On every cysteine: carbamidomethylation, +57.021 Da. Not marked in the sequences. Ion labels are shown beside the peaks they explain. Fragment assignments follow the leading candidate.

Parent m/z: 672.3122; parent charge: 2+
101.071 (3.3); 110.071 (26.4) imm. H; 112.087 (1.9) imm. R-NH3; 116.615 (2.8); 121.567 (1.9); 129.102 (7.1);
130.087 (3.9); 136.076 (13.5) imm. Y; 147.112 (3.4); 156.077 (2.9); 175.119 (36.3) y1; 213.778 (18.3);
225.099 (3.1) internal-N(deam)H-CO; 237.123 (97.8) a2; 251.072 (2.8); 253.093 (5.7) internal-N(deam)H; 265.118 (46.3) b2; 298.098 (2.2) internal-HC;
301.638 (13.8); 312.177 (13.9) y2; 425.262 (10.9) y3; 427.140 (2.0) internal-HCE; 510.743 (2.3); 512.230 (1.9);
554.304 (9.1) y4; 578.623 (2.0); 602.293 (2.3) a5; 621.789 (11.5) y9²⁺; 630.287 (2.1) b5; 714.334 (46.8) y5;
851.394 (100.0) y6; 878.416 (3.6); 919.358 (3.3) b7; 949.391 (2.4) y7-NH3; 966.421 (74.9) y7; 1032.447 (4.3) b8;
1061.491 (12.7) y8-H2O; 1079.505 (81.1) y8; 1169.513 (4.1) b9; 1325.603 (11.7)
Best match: TYLN(deam)HCELHR, probability 99%
Calculated mass: 1342.6088 Da
Precursor mass error: +0.8 ppm
Explained intensity: 88%
Cleavages seen: 9 of 9
Measured neutral mass: 1342.610 Da

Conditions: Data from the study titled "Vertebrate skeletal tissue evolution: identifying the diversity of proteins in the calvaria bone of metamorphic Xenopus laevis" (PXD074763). The sample comes from Xenopus laevis. The study characterises the protein composition of calvaria (frontoparietal) bone from metamorphic Xenopus laevis tadpoles, to compare variation between sister proteins produced by gene duplication. Bone matrix proteins were extracted sequentially with guanidine (E1) and then EDTA (E2) and analysed by shotgun proteomics. Conditions of this sample: material: calvaria bone (frontoparietal); time: stage NF60 (metamorphic tadpole). Proteins were proteolysed with trypsin. Tandem mass spectra were obtained on Q Exactive HF-X. Fragments with a clear isotope pattern were recalculated as singly charged ions.